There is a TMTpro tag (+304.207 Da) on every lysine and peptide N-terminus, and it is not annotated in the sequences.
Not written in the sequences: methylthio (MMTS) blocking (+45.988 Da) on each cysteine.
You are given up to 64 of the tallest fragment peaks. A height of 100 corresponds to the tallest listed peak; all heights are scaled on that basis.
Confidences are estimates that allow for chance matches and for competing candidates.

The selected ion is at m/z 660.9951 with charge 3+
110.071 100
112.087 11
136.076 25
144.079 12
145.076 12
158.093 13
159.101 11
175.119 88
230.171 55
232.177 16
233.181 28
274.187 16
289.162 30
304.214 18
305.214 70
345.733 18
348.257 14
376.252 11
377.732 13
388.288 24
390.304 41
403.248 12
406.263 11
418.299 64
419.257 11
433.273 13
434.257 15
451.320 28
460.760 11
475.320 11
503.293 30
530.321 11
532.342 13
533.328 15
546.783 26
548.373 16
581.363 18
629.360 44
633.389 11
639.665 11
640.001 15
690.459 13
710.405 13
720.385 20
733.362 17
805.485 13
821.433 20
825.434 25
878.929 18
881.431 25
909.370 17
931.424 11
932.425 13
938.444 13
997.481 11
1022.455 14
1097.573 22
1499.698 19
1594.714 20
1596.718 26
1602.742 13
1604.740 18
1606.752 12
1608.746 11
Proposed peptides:
#1 IYEDGDDDM[+15.9949]KR, confident, 99%
Chemical formula: C71[13C]14H135N17[15N]4O30S; Monoisotopic mass: 1979.9756 Da; Mass error: -6.1 ppm; Explained intensity: 36%; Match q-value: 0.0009; Source protein: Calcyclin-binding protein (CACYBP, Q9HB71); Position in protein: 198-208; Observed mass: 1979.963 Da; Order taken from the database: G5-D6
Peak annotations:
110.071 100 n/a
112.087 11 Imm-R-17
136.076 25 Imm-Y
144.079 12 n/a
145.076 12 n/a
158.093 13 y1-17
159.101 11 n/a
175.119 88 y1
230.171 55 n/a
232.177 16 n/a
233.181 28 n/a
274.187 16 n/a
289.162 30 n/a
304.214 18 y2^2
305.214 70 whole tag
345.733 18 y3-64^2
348.257 14 n/a
376.252 11 n/a
377.732 13 y3^2
388.288 24 n/a
390.304 41 a1
403.248 12 n/a
406.263 11 n/a
418.299 64 b1
419.257 11 n/a
433.273 13 n/a
434.257 15 n/a
451.320 28 n/a
460.760 11 n/a
475.320 11 n/a
503.293 30 n/a
530.321 11 n/a
532.342 13 n/a
533.328 15 n/a
546.783 26 n/a
548.373 16 n/a
581.363 18 b2
629.360 44 n/a
633.389 11 n/a
639.665 11 prec-64^3
640.001 15 prec-64^3 iso1
690.459 13 y3-64
710.405 13 b3
720.385 20 n/a
733.362 17 n/a
805.485 13 y4-64
821.433 20 n/a
825.434 25 b4
878.929 18 n/a
881.431 25 n/a
909.370 17 n/a
931.424 11 n/a
932.425 13 n/a
938.444 13 n/a
997.481 11 b6
1022.455 14 n/a
1097.573 22 n/a
1499.698 19 y10-64
1594.714 20 n/a
1596.718 26 n/a
1602.742 13 n/a
1604.740 18 n/a
1606.752 12 n/a
1608.746 11 n/a

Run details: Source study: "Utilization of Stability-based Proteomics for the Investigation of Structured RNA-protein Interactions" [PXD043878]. This sample is of Homo sapiens origin. Sample conditions: strain: LNCaP; material: nuclear lysate. Protein digestion was performed with trypsin. The mass spectrometer used was Orbitrap Exploris 480, with HCD as the fragmentation method.